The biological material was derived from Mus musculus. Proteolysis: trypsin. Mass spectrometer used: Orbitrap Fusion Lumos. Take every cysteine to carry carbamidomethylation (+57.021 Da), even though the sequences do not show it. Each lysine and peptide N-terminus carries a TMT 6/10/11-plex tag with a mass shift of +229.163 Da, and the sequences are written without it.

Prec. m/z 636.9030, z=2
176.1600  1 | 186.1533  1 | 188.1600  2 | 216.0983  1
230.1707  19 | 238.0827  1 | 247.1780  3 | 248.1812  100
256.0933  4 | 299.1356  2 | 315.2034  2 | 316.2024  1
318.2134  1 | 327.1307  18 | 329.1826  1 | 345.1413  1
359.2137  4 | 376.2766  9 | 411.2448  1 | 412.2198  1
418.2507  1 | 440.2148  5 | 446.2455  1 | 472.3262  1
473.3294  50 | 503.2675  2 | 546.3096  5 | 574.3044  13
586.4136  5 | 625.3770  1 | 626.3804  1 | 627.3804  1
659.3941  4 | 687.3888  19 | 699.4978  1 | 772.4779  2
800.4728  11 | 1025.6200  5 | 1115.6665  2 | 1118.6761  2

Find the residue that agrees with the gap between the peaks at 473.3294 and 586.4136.
gap=113.0842; residue=leucine or isoleucine (L/I); residue mass=113.0841

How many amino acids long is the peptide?
8 residues long.

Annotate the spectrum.
376.28 [y1]; 473.33 [y2]; 586.41 [y3]; 699.50 [y4]; 359.21 [b1]; 574.30 [b4]; 687.39 [b5]; 800.47 [b6]; 546.31 [a4]; 659.39 [a5]; 772.48 [a6]; 216.10 [AGS internal]; 329.18 [AGSI internal]; 230.17 [tag ion]

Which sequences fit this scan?
EAGSILPK
Probability: 98%

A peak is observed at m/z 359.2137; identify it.
The peak at m/z 359.2137 is b1: the first residue (E), charge 1+.

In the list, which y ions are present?
y1, y2, y3 and y4.